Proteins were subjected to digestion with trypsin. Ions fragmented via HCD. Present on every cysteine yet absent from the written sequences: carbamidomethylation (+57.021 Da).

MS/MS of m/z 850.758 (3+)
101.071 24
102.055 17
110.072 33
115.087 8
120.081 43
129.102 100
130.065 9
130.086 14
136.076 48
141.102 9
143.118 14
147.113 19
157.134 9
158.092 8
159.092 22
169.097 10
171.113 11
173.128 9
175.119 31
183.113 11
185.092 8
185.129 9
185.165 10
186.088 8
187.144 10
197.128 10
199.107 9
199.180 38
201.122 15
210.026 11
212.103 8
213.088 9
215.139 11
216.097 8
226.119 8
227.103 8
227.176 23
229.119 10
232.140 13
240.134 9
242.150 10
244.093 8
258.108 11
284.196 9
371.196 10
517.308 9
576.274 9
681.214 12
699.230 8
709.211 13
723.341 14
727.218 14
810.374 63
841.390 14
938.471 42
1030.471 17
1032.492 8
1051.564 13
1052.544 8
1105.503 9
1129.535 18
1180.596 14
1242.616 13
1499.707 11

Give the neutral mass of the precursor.
A neutral mass of 2549.252 Da follows from (m/z − 1.00728) × 3.

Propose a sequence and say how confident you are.
LIEDGRGCEVIQEIKSFSQEGR (secure)

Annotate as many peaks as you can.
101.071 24 imm. Q
102.055 17 imm. E
110.072 33 ?
115.087 8 ?
120.081 43 imm. F
129.102 100 ?
130.065 9 ?
130.086 14 ?
136.076 48 ?
141.102 9 ?
143.118 14 ?
147.113 19 ?
157.134 9 ?
158.092 8 y1-NH3
159.092 22 ?
169.097 10 ?
171.113 11 ?
173.128 9 ?
175.119 31 y1
183.113 11 ?
185.092 8 ?
185.129 9 ?
185.165 10 ?
186.088 8 ?
187.144 10 ?
197.128 10 ?
199.107 9 ?
199.180 38 a2
201.122 15 ?
210.026 11 ?
212.103 8 ?
213.088 9 ?
215.139 11 ?
216.097 8 ?
226.119 8 ?
227.103 8 ?
227.176 23 b2
229.119 10 ?
232.140 13 y2
240.134 9 ?
242.150 10 ?
244.093 8 ?
258.108 11 ?
284.196 9 ?
371.196 10 b7^2
517.308 9 ?
576.274 9 y5
681.214 12 ?
699.230 8 ?
709.211 13 ?
723.341 14 y6
727.218 14 ?
810.374 63 y7
841.390 14 ?
938.471 42 y8
1030.471 17 b9
1032.492 8 ?
1051.564 13 y9
1052.544 8 ?
1105.503 9 ?
1129.535 18 b10
1180.596 14 y10
1242.616 13 b11
1499.707 11 b13